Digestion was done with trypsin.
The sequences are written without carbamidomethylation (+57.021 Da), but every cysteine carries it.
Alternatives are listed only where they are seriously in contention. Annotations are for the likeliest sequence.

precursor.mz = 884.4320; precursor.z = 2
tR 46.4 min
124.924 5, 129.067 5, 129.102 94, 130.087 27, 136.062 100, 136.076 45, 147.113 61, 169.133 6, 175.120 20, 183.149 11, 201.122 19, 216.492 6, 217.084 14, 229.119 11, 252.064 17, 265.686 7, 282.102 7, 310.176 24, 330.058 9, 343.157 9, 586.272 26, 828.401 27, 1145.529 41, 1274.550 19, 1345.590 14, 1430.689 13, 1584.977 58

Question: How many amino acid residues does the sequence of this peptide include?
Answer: The peptide has 14 residues.

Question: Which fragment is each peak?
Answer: 129.102 y1-H2O, 130.087 y1-NH3, 136.076 Y immonium, 147.113 y1, 217.084 TD internal, 310.176 y2, 586.272 b4, 828.401 b6, 1145.529 b9, 1274.550 b10, 1345.590 b11

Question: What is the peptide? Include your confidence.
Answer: {"RWNEIETTDEALYK": "secure, 99%"}

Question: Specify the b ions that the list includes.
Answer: b4, b6, b9, b10 and b11.